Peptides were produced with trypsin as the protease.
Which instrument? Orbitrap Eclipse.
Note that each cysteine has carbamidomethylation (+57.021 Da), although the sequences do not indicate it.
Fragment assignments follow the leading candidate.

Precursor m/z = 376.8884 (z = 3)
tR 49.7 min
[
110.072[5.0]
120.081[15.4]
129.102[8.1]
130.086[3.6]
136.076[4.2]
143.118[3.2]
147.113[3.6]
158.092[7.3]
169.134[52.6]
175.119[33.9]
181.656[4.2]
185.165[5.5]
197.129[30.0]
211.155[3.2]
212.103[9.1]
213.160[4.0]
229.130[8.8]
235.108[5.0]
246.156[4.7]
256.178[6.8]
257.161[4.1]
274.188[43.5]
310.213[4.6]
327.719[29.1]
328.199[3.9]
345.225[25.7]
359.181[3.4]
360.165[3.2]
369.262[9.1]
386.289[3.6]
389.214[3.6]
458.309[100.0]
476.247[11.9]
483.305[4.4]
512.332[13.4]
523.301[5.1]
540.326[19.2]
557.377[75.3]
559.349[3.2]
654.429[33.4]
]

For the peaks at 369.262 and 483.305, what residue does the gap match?
The residue mass of asparagine (N) is 114.043, which matches the gap of 114.043.

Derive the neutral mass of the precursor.
1127.643 Da, i.e. (m/z − 1.00728) × 3.

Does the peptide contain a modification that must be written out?
Negative.

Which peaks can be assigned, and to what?
b2-17^2+ (120.08), y1-17 (158.09), y1 (175.12), b2 (256.18), y2-17 (257.16), y2 (274.19), b3 (369.26), y3 (389.21), y4 (476.25), b4 (483.31), a5 (512.33), b5-17 (523.30), b5 (540.33)

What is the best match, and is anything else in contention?
  RVLNGLSDVR, probability 99%
Looks chimeric with: VPVIVAR (2+, m/z 377.25): b2 (197.13), y2 (246.16), y3 (345.23), y4 (458.31), y5 (557.38), y6 (654.43)